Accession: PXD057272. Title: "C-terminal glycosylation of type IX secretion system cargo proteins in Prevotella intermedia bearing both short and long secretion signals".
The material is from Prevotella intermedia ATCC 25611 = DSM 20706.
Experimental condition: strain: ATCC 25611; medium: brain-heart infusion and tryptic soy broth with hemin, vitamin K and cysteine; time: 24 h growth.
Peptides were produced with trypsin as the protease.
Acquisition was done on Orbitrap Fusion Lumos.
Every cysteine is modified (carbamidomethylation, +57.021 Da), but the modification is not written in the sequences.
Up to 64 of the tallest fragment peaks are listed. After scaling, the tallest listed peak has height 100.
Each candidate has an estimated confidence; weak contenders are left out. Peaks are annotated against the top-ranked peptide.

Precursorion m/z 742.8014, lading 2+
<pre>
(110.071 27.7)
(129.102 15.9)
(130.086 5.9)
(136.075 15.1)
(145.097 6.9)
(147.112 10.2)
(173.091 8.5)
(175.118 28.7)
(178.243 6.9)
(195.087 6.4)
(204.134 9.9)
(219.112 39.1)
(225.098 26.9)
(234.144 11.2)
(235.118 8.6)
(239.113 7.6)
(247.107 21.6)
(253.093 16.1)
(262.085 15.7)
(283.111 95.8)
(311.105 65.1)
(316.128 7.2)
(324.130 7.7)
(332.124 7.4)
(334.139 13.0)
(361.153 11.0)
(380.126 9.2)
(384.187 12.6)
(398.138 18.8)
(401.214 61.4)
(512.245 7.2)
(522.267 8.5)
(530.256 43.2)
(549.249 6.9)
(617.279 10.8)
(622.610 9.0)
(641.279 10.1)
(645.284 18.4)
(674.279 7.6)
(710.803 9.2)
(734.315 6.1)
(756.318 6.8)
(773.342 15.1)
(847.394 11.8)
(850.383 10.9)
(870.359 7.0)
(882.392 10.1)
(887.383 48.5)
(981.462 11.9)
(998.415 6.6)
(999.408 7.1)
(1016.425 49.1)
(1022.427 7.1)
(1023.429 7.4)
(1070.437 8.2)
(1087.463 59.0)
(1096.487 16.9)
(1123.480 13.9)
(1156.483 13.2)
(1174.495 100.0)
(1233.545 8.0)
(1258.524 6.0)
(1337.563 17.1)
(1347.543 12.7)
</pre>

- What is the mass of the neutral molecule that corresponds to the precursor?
  Take the m/z, subtract 1.00728, multiply what remains by 2, and you get 1483.588 Da.

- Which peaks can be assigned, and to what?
  136.075 [immonium Y], 175.118 [y1], 247.107 [b2-CH4SO], 283.111 [a2], 311.105 [b2], 334.139 [b3-CH4SO], 380.126 [b3-H2O], 384.187 [y3-NH3], 398.138 [b3], 401.214 [y3], 512.245 [y4-H2O], 530.256 [y4], 645.284 [y5], 710.803 [parent-CH4SO++], 756.318 [y6-NH3], 773.342 [y6], 870.359 [y7-NH3], 887.383 [y7], 998.415 [y8-H2O], 999.408 [y8-NH3], 1016.425 [y8], 1070.437 [y9-NH3], 1087.463 [y9], 1156.483 [y10-H2O], 1174.495 [y10], 1337.563 [y11]

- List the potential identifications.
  {"M(+15.99)YSAENQDEPER": "99%"}
Another precursor seems to contribute: M(+15.99)NVTGDGSGCNTVR, 2+, precursor 742.32. Ions: 262.085 [b2], 361.153 [b3], 850.383 [y8], 1022.427 [y10], 1123.480 [y11]